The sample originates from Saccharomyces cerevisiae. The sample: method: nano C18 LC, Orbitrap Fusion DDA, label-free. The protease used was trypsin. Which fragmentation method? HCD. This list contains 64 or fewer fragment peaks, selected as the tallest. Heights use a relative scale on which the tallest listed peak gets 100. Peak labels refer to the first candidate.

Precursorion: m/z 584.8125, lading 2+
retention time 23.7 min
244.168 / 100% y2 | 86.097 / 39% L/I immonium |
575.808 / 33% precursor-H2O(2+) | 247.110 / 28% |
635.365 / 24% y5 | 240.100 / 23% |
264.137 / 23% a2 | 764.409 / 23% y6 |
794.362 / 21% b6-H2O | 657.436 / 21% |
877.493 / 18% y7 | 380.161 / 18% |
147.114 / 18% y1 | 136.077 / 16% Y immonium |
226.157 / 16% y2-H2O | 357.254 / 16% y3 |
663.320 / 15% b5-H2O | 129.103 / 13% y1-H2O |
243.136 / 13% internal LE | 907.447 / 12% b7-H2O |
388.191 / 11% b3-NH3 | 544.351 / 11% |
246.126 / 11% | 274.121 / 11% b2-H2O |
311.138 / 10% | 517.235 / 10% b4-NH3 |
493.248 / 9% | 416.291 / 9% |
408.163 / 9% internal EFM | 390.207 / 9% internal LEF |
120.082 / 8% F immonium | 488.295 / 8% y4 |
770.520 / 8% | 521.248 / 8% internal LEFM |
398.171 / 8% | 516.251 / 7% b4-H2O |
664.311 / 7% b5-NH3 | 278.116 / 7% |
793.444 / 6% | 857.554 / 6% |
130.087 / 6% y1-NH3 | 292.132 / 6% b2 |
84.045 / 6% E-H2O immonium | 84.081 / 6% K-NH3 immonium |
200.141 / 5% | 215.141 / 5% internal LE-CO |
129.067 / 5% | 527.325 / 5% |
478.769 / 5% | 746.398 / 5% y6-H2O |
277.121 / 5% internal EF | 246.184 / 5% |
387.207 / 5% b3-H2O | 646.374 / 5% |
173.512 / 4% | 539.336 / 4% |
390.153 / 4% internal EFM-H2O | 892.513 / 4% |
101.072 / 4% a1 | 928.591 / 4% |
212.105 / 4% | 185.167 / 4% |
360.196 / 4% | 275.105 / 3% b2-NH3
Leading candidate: QYLEFMLPK (99%)
Protein match: Methylenetetrahydrofolate reductase 2 (MET13, P53128)
Position in protein: 470-478
Taxon: Saccharomyces cerevisiae
Neutral mass: 1167.610 Da